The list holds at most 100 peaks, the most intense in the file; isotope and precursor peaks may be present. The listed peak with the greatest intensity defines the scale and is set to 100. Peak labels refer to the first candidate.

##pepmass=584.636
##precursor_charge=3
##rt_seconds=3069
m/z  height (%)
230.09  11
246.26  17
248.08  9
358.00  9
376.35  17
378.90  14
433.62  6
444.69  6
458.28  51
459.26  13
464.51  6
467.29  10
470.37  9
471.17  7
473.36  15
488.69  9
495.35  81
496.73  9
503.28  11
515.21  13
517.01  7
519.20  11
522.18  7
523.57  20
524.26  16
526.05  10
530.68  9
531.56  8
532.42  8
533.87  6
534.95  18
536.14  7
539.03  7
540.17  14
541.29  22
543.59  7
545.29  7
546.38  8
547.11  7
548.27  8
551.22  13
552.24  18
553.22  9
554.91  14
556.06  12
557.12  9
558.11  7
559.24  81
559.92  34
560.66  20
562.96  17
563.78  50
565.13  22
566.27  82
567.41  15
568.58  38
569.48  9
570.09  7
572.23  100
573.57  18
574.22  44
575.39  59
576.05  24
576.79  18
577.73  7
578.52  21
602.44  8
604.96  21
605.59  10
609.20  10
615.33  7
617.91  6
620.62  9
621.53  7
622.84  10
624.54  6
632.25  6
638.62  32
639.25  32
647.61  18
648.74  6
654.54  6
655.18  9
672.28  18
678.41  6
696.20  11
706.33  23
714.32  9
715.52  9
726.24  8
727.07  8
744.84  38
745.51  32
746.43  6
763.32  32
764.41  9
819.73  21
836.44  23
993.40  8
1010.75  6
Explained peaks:
- 246.26: y2 +AR
- 706.33: y6
- 763.32: y7 +G
- 467.29: y8²⁺ +K(ac)
- 615.33: b3 +(tmt)-QQE
- 672.28: b4 +G
- 495.35: b6²⁺ +FK(ac)
- 574.22: b8²⁺ +GT
- 744.84: b11-H2O²⁺
- 458.28: y4 or a2
- 764.41: y7 M+1
ID: (tmt)-QQEGFK(ac)GTFPDAR
Reliability: 0.99
PTMs: a TMT 6/10/11-plex tag on the N-terminus and acetylation on K6
Cleavages seen: 7 of 12
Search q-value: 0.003
Measured neutral mass: 1750.886 Da

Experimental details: Sample from Homo sapiens. Conditions of this sample: material: cells; health: high grade serous ovarian cancer; extract: acetyl-lysine peptide enrichment (acetylome); multiplexed conditions: cell line pairs (platinum-sensitive and resistant), carboplatin 8 h, 24 h or vehicle, plus bridge channel. Protease used: trypsin. Recorded with CID fragmentation (instrument: Orbitrap Fusion). Fragment m/z values are accurate only to about 0.5.